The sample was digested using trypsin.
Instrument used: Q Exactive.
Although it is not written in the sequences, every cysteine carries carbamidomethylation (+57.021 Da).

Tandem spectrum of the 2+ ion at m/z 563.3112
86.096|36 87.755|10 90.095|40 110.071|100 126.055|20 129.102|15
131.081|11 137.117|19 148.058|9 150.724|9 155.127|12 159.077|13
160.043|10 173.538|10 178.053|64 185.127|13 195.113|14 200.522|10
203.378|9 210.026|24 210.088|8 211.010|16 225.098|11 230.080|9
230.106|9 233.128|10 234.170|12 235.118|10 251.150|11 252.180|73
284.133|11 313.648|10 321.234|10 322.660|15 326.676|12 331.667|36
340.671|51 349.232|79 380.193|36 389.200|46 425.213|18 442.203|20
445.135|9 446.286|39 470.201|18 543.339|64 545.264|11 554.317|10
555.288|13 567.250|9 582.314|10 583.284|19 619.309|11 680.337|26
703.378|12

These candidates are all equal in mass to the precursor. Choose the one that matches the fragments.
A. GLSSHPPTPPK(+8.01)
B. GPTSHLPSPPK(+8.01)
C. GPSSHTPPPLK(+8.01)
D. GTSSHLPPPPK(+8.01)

GTSSHLPPPPK(+8.01), candidate D. Totals of matched b and y ions: 4 for A, 4 for B, 3 for C and 11 for D.

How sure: almost certain
Peak assignments: y1 155.13, y2 252.18, y3 349.23, y4 446.29, y5 543.34, b2 159.08, b5 470.20, b6 583.28, b7 680.34, b7 2+ 340.67, b8 2+ 389.20, y1-H2O 137.12, y2-H2O 234.17, b7-H2O 2+ 331.67, b8-H2O 2+ 380.19, a2 131.08, a5 442.20, a6 555.29, internal PP 195.11, internal SH 225.10, internal HL 251.15, internal SSHL 425.21, immonium L/I 86.10, immonium H 110.07